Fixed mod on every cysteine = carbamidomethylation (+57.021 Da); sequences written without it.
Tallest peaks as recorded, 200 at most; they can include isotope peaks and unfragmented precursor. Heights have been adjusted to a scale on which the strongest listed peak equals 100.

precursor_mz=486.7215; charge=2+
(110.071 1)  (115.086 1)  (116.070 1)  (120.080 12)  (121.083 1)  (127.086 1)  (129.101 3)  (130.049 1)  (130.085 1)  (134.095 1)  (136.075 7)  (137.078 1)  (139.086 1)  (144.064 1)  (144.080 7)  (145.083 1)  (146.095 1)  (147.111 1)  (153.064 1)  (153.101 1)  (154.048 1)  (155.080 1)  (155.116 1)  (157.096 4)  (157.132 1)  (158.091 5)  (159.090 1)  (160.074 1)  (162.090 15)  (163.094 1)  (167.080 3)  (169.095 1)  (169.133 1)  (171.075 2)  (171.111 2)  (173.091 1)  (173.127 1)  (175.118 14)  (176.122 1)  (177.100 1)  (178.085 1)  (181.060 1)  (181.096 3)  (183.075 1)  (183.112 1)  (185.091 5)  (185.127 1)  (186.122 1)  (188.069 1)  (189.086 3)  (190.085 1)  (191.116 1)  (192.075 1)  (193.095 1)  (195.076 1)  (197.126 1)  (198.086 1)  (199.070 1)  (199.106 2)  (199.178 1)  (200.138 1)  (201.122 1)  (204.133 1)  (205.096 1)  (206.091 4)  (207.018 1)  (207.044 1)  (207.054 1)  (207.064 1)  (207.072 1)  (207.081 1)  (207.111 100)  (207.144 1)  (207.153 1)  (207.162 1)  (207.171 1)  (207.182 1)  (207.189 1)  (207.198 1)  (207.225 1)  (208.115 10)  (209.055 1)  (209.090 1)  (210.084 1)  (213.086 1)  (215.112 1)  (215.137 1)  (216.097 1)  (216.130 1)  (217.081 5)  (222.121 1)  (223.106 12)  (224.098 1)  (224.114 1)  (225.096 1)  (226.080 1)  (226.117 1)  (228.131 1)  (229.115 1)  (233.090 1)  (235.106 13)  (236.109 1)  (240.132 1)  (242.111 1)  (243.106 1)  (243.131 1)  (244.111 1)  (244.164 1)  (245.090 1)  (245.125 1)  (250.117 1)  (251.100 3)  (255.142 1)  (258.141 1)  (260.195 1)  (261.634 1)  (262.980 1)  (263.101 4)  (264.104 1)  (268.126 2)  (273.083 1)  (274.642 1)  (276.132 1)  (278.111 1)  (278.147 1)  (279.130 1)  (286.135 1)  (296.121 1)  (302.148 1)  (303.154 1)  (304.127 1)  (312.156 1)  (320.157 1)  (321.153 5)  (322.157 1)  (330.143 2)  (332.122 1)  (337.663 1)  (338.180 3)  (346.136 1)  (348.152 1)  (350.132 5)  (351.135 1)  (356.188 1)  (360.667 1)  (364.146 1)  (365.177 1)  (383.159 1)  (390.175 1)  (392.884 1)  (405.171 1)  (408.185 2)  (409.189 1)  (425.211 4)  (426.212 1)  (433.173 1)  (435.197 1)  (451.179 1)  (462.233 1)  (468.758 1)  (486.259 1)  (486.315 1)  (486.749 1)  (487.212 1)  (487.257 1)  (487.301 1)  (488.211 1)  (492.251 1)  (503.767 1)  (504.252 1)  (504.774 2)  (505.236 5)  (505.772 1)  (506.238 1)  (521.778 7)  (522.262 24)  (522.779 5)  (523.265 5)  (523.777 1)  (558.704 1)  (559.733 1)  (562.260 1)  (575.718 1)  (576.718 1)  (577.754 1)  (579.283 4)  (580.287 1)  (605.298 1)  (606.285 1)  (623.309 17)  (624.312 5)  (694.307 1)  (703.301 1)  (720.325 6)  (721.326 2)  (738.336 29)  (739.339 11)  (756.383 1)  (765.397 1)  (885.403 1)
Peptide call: SFDTPSYR
Conf.: 0.99
Modified residues: none | Calculated monoisotopic mass: 971.4349 Da | Precursor error: -6.6 ppm | Share of listed intensity explained: 72% | Cleavages seen: 7 of 7 | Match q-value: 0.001 | Protein: Citrate synthase (MGAL_10B048303, A0A8B6C153) | Precursor neutral mass: 971.428 Da | Residues whose order the peaks leave open: none
Fragment ions:
| m/z | ion |
|---|---|
| 175.118 | y1 +R |
| 338.180 | y2 +Y |
| 425.211 | y3 +S |
| 522.262 | y4 +P |
| 261.634 | y4^2 |
| 623.309 | y5 +T |
| 312.156 | y5^2 |
| 738.336 | y6 +D |
| 885.403 | y7 +F |
| 235.106 | b2 +SF |
| 350.132 | b3 +D |
| 451.179 | b4 +T |
| 158.091 | y1-17 |
| 321.153 | y2-17 |
| 408.185 | y3-17 |
| 504.252 | y4-18 |
| 505.236 | y4-17 |
| 605.298 | y5-18 |
| 606.285 | y5-17 |
| 303.154 | y5-18^2 |
| 720.325 | y6-18 |
| 360.667 | y6-18^2 |
| 332.122 | b3-18 |
| 433.173 | b4-18 |
| 207.111 | a2 |
| 157.096 | internal PS-28 |
| 167.080 | internal PS-18 |
| 171.111 | internal TP-28 |
| 181.096 | internal TP-18 |
| 185.091 | internal PS |
| 189.086 | internal DT-28 |
| 199.070 | internal DT-18 |
| 199.106 | internal TP |
| 217.081 | internal DT |
| 223.106 | internal SY-28 |
| 233.090 | internal SY-18 |
| 251.100 | internal SY |
| 263.101 | internal FD |
| 268.126 | internal TPS-18 |
| 286.135 | internal TPS |
| 330.143 | internal PSY-18 |
| 346.136 | internal FDT-18 |
| 348.152 | internal PSY |
| 364.146 | internal FDT |
| 120.080 | immonium F |
| 136.075 | immonium Y |
| 121.083 | immonium F+i |
| 137.078 | immonium Y+i |
| 176.122 | y1+i |
| 236.109 | b2+i |
| 264.104 | internal FD+i |
| 322.157 | y2-17+i |
| 351.135 | b3+i |
| 409.189 | y3-17+i |
| 426.212 | y3+i |
| 506.238 | y4-17+i |
| 523.265 | y4+i |
| 624.312 | y5+i |
| 721.326 | y6-18+i |
| 739.339 | y6+i |

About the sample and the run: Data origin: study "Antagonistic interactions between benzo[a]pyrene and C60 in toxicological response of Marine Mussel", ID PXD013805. The sample was sourced from Mytilus galloprovincialis. Sample details: material: digestive gland. Digested with trypsin. The mass spectrometer was LTQ Orbitrap Velos.